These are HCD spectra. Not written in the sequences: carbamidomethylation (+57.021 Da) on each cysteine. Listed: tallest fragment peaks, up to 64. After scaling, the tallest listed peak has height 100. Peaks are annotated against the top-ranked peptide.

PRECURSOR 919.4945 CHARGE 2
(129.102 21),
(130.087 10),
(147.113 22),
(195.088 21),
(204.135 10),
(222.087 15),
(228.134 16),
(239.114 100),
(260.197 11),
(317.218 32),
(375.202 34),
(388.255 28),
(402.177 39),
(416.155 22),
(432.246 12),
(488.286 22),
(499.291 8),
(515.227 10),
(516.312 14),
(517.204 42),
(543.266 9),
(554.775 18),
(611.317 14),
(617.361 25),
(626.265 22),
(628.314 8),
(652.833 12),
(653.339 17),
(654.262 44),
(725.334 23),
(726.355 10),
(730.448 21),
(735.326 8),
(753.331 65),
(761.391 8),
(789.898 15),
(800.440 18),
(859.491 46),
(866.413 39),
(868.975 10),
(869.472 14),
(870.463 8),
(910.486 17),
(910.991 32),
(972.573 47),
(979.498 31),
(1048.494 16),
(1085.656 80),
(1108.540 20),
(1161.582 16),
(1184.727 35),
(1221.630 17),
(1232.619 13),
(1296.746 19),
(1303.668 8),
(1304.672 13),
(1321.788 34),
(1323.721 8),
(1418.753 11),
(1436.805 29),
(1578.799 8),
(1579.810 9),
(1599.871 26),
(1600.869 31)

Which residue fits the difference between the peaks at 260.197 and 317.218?
Gap of 57.021 observed, consistent with residue mass 57.021 for glycine (G).

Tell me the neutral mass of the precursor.
Mass (neutral) 1836.974 Da, computed as (m/z − 1.00728) × 2.

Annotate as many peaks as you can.
y1 = 147.113 | y2 = 260.197 | y3 = 317.218 | y4 = 388.255 | y5 = 516.312 | y6 = 617.361 | y7 = 730.448 | y8 = 859.491 | y9 = 972.573 | y10 = 1085.656 | y11 = 1184.727 | y12 = 1321.788 | y13 = 1436.805 | y14 = 1599.871 | y14^2 = 800.440 | y15^2 = 868.975 | b2 = 239.114 | b3 = 402.177 | b4 = 517.204 | b5 = 654.262 | b6 = 753.331 | b7 = 866.413 | b8 = 979.498 | b9 = 1108.540 | b9^2 = 554.775 | b10 = 1221.630 | b10^2 = 611.317 | b13^2 = 761.391 | b14 = 1578.799 | b14^2 = 789.898 | y1-18 = 129.102 | y1-17 = 130.087 | y5-17 = 499.291 | b6-18 = 735.326 | b11-18 = 1304.672 | b11-18^2 = 652.833 | a5 = 626.265 | a6 = 725.334 | precursor-18^2 = 910.486 | HYD internal = 416.155 | YDHV internal = 515.227 | b11-18^2 isotope = 653.339 | y15^2 isotope = 869.472 | precursor-18^2 isotope = 910.991 | b14 isotope = 1579.810 | y14 isotope = 1600.869

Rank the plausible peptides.
THYDHVLIELTQAGLK, probability 99%